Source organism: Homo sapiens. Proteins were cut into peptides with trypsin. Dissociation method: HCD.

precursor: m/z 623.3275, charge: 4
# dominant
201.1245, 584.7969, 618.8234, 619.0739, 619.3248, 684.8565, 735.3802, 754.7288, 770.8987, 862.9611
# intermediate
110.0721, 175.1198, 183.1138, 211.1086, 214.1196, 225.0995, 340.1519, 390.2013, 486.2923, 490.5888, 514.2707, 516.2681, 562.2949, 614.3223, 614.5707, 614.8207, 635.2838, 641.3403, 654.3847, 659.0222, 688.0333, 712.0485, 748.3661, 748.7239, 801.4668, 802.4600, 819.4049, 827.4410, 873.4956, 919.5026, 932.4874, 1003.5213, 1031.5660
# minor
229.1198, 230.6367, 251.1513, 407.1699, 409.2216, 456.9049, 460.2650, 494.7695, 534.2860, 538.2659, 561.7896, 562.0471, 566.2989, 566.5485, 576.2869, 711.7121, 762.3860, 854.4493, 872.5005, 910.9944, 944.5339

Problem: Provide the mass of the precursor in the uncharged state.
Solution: Neutral mass: 2489.281 Da; formula: (m/z − 1.00728) × 4.

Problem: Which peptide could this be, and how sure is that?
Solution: EVEASHLALATSIHQSQLDRER [99%]

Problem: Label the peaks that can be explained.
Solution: 110.0721 is imm H | 175.1198 is y1+ | 201.1245 is a2+ | 211.1086 is b2-H2O+ | 225.0995 is internal-SH | 229.1198 is b2+ | 230.6367 is y3++ | 251.1513 is internal-HL | 340.1519 is b3-H2O+ | 390.2013 is y9+++ | 409.2216 is internal-ASHL | 456.9049 is y11+++ | 460.2650 is y3+ | 490.5888 is y12+++ | 514.2707 is y13+++ | 516.2681 is y8++ | 566.2989 is y20++++ | 566.5485 is y20++++ isotope | 576.2869 is y9-NH3++ | 584.7969 is y9++ | 618.8234 is prec-H2O++++ | 619.0739 is prec-NH3++++ | 619.3248 is prec-NH3++++ isotope | 635.2838 is b6-H2O+ | 641.3403 is y10++ | 659.0222 is y17+++ | 684.8565 is y11++ | 688.0333 is y18+++ | 711.7121 is y19+++ | 712.0485 is y19+++ isotope | 735.3802 is y12++ | 748.3661 is b7-H2O+ | 754.7288 is y20+++ | 762.3860 is y13-NH3++ | 770.8987 is y13++ | 819.4049 is b8-H2O+ | 827.4410 is y14++ | 854.4493 is y15-NH3++ | 862.9611 is y15++ | 910.9944 is y16-NH3++ | 919.5026 is y16++ | 932.4874 is b9-H2O+ | 1003.5213 is b10-H2O+